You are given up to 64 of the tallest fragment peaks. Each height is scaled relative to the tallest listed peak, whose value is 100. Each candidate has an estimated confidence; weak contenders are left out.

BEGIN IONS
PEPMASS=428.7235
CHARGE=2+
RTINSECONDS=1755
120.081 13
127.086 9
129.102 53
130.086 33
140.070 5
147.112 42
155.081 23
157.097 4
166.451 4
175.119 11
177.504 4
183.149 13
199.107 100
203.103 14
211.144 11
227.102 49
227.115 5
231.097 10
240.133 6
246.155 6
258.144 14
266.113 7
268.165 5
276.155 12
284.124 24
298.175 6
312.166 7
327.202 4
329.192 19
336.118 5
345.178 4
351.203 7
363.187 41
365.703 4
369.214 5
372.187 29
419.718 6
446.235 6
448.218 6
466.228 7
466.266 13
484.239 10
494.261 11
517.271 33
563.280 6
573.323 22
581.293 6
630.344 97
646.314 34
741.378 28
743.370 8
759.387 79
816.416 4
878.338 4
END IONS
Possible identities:
1) PEGPLSEK | 0.99
Modified residues: none; Theoretical neutral mass: 855.4338 Da; Precursor error: -1.6 ppm; Cleavages seen: 6 of 7; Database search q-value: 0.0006; Source protein: Uncharacterized protein (AXG93_163s1270, A0A176VCA7); Protein positions: 604-611; Neutral mass: 855.432 Da; Peptide ends: one end was not made by the enzyme; Residues whose order the peaks leave open: P4-L5
Fragment assignments: 127.09 -> internal-GP-CO | 129.10 -> y1-H2O | 130.09 -> y1-NH3 | 147.11 -> y1 | 155.08 -> internal-GP | 183.15 -> internal-PL-CO | 199.11 -> a2 | 211.14 -> internal-PL | 227.10 -> b2 | 258.14 -> y2-H2O | 266.11 -> b3-H2O | 268.17 -> internal-GPL | 276.16 -> y2 | 284.12 -> b3 | 298.18 -> internal-PLS | 345.18 -> y3-H2O | 363.19 -> y3 | 419.72 -> parent-H2O(2+) | 466.27 -> a5 | 494.26 -> b5 | 563.28 -> b6-H2O | 573.32 -> y5 | 581.29 -> b6 | 630.34 -> y6 | 741.38 -> y7-H2O | 759.39 -> y7

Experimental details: The sample derives from Marchantia polymorpha. enzyme=trypsin. For these measurements the instrument was Orbitrap Exploris 480 and fragmentation was done by HCD.